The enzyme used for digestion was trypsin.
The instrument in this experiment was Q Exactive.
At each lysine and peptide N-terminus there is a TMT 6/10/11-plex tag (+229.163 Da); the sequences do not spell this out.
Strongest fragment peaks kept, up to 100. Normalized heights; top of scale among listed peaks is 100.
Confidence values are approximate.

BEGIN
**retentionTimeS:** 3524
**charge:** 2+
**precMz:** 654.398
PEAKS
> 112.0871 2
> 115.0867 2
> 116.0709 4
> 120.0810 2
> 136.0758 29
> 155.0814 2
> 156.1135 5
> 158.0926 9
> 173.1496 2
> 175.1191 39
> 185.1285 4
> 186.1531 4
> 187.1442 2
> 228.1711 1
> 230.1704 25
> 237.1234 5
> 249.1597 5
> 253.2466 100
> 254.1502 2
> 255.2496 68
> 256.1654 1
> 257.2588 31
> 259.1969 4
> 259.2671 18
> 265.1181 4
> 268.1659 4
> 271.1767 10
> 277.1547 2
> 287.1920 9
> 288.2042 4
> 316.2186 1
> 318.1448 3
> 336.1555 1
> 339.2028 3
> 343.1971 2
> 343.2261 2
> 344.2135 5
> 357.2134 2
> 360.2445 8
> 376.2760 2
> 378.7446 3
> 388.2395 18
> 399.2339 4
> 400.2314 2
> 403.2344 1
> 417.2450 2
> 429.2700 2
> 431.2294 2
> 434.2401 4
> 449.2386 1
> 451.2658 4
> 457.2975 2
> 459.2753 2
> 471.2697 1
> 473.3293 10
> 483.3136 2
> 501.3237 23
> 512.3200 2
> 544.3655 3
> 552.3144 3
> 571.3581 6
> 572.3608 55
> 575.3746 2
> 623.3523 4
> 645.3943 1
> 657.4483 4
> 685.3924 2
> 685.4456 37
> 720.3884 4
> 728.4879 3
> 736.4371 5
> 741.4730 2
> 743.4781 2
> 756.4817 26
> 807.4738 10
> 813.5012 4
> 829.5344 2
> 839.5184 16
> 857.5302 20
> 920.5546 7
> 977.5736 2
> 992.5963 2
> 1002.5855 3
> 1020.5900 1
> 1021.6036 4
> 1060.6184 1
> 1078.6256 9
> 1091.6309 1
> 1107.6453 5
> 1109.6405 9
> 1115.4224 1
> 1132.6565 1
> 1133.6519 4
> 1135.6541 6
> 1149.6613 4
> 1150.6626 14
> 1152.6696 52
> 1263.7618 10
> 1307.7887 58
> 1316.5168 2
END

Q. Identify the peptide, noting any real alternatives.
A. GTIALATYLR
Estimated confidence: 0.99

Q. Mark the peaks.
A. 1307.79 [precursor]; 572.36 [b4]; 175.12 [y1]; 685.45 [b5]; 136.08 [imm. Y]; 756.48 [b6]; 230.17 [intact tag]; 501.32 [b3]; 857.53 [b7]; 388.24 [b2]; 839.52 [b7-H2O]; 271.18 [y2-NH3]; 807.47 [y7]; 473.33 [a3]; 158.09 [y1-NH3]; 287.19 [b1]; 360.24 [a2]; 920.55 [y8]; 736.44 [y6]; 623.35 [y5]; 451.27 [y3]; 434.24 [y3-NH3]; 1021.60 [y9]; 657.45 [a5]; 288.20 [y2]; 259.20 [a1]; 544.37 [a4]; 552.31 [y4]; 1002.59 [b8-H2O]; 728.49 [a6]; 318.14 [int. ATY-H2O]; 112.09 [imm. R-NH3]; 992.60 [a8]; 829.53 [a7]; 483.31 [b3-H2O]; 357.21 [int. ALAT]; 449.24 [int. LATY]; 645.39 [precursor-H2O++]; 336.16 [int. ATY]; 1020.59 [b8]; 256.17 [int. ALA]